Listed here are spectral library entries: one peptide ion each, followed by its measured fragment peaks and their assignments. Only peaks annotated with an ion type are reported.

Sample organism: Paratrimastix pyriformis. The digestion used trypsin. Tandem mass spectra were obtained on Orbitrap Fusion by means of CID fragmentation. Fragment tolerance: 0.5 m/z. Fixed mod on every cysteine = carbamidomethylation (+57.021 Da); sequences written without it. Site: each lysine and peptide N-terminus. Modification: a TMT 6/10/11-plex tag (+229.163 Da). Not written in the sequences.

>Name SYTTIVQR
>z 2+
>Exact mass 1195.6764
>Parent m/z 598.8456
175.21;15.2 (y1),286.18;16.4 (y2-NH3),289.29;7.5 (a1),317.24;18.2 (b1),385.21;8.4 (y3-NH3),402.33;9.3 (y3),452.18;8.1 (a2),480.24;14.6 (b2)
515.38;7.3 (y4),589.92;100.0 (prec-H2O²⁺),616.37;12.0 (y5),664.31;18.2 (b4-H2O),682.42;51.8 (b4),717.38;29.1 (y6),777.45;17.3 (b5-H2O),795.41;86.5 (b5)
796.52;8.0 (b5 13C),880.50;38.5 (y7),894.50;78.6 (b6),895.69;7.0 (b6 13C),1022.71;46.6 (b7)
Conf.: firm